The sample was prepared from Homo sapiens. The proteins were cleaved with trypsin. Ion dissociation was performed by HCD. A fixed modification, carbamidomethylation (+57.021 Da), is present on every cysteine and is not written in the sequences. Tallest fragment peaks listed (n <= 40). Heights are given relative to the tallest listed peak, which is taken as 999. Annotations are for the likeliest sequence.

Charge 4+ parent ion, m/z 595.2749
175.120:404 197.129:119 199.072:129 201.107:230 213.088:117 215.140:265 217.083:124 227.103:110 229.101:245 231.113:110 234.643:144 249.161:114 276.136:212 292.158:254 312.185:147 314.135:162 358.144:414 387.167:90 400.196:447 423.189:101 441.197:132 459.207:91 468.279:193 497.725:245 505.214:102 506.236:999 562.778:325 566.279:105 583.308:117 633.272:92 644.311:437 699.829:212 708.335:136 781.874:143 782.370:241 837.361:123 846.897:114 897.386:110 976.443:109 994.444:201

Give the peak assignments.
175.120: y(1)
468.279: y(3)
234.643: y(3)^2
583.308: y(4)
292.158: y(4)^2
400.196: y(6)^2
506.236: y(8)^2
562.778: y(9)^2
644.311: y(10)^2
708.335: y(11)^2
781.874: y(12)^2
459.207: b(4)
566.279: y(4)-NH3
897.386: y(7)-NH3
994.444: y(8)-NH3
497.725: y(8)-NH3^2
699.829: y(11)-NH3^2
441.197: b(4)-H2O
215.140: a(2)
199.072: internal SE-H2O
201.107: internal PM-CO
213.088: internal PD
217.083: internal SE
227.103: internal EP
229.101: internal PM
276.136: internal FQ
314.135: internal SEP
358.144: internal EPM
387.167: internal DDR
505.214: internal PMEF
633.272: internal PMEFQ
782.370: y(12)^2 13C

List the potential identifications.
ELSEPMEFQYLPDTDDRHR (98%)